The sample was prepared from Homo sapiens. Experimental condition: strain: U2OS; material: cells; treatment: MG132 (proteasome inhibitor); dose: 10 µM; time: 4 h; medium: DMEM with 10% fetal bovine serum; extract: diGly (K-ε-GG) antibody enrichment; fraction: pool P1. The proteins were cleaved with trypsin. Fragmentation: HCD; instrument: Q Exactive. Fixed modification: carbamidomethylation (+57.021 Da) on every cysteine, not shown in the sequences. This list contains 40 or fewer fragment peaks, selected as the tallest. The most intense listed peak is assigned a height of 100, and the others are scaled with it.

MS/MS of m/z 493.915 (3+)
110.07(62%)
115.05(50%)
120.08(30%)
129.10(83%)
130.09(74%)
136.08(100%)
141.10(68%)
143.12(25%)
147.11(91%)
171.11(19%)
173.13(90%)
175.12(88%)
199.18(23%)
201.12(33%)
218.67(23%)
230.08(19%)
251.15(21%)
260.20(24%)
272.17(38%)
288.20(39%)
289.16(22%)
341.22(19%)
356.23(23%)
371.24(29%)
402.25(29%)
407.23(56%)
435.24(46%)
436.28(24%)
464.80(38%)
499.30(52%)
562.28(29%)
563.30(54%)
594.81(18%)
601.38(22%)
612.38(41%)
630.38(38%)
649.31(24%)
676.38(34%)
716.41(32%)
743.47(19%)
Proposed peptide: IGK[+114.0429]DEM[+15.9949]LQM[+15.9949]IR (confidence 0.99)
Modifications: a diglycine remnant of ubiquitin on K3, oxidation on M6 and oxidation on M9 | Calculated mass: 1478.7221 Da | Explained intensity: 26% | From protein: SWI/SNF-related matrix-associated actin-dependent regulator of chromatin subfamily A member 5 (SMARCA5, O60264) | Position in protein: 645-655 | Observed mass: 1478.723 Da
Assigned peaks:
110.07(62%) = n/a
115.05(50%) = n/a
120.08(30%) = n/a
129.10(83%) = n/a
130.09(74%) = n/a
136.08(100%) = n/a
141.10(68%) = n/a
143.12(25%) = a2
147.11(91%) = n/a
171.11(19%) = b2
173.13(90%) = n/a
175.12(88%) = y1
199.18(23%) = n/a
201.12(33%) = n/a
218.67(23%) = n/a
230.08(19%) = n/a
251.15(21%) = n/a
260.20(24%) = n/a
272.17(38%) = n/a
288.20(39%) = y2
289.16(22%) = n/a
341.22(19%) = n/a
356.23(23%) = n/a
371.24(29%) = y3-CH4SO
402.25(29%) = n/a
407.23(56%) = n/a
435.24(46%) = y3
436.28(24%) = n/a
464.80(38%) = n/a
499.30(52%) = y4-CH4SO
562.28(29%) = n/a
563.30(54%) = y4
594.81(18%) = n/a
601.38(22%) = n/a
612.38(41%) = y5-CH4SO
630.38(38%) = n/a
649.31(24%) = n/a
676.38(34%) = y5
716.41(32%) = n/a
743.47(19%) = n/a